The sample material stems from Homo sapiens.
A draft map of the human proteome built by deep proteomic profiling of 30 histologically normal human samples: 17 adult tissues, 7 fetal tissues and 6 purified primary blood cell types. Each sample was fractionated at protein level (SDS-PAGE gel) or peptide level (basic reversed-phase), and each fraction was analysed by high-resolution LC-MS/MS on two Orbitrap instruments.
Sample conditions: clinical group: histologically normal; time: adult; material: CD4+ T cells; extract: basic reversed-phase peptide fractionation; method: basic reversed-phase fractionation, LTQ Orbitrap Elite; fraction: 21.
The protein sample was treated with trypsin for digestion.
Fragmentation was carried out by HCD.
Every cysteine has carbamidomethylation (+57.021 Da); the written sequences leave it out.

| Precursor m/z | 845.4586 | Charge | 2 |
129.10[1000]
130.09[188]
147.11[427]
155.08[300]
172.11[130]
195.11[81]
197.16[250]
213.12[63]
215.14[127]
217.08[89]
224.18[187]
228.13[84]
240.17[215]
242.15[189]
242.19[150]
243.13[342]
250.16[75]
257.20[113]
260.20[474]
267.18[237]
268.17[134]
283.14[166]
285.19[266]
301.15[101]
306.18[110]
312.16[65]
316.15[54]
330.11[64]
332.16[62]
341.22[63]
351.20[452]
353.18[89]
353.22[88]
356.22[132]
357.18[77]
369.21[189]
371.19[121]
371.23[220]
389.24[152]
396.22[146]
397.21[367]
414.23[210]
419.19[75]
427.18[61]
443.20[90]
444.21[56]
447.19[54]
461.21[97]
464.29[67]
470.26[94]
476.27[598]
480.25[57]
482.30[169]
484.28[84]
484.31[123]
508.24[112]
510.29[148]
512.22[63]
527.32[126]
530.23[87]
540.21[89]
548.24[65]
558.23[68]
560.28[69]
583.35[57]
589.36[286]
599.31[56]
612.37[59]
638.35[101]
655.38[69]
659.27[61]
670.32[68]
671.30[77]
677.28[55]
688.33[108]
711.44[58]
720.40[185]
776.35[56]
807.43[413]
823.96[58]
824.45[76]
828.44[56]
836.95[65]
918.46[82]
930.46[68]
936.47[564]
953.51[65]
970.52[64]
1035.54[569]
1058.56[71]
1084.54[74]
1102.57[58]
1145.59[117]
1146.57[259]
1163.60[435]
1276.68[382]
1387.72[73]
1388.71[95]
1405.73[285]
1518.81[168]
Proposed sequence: (carb)-KLELQVESMLSEIK, 99%
Modifications: carbamylation on the N-terminus; Chemical formula: C73H128N18O25S; Mass error: +0.5 ppm; Cleavages seen: 13 of 13; Source protein: Optineurin (OPTN, Q96CV9); Residues: 360-373; Residues the ladder does not order: none
Peak labels: y1-H2O 129.10, y1-NH3 130.09, y1 147.11, b1 172.11, internal LE-CO 215.14, internal ES 217.08, internal QV 228.13, internal LQ 242.15, y2-H2O 242.19, internal LE 243.13, a2 257.20, y2 260.20, b2-H2O 267.18, b2-NH3 268.17, b2 285.19, internal VES 316.15, internal SML 332.16, internal LQV 341.22, internal ELQ-H2O 353.18, internal LEL 356.22, internal QVE 357.18, internal ELQ 371.19, y3-H2O 371.23, y3 389.24, b3-H2O 396.22, b3-NH3 397.21, b3 414.23, internal SMLS 419.19, internal QVES 444.21, internal VESM 447.19, internal ESML 461.21, internal ELQV 470.26, y4 476.27, internal LELQ 484.28, b4-NH3 510.29, b4 527.32, y5 589.36, b5-NH3 638.35, b5 655.38, y6 720.40, y7 807.43, prec-NH3^2+ 836.95, y8-H2O 918.46, y8 936.47, b8 970.52, y9 1035.54, b9-NH3 1084.54, y10-H2O 1145.59, y10-NH3 1146.57, y10 1163.60, y11 1276.68, y12-H2O 1387.72, y12-H2O M+1 1388.71, y12 1405.73, y13 1518.81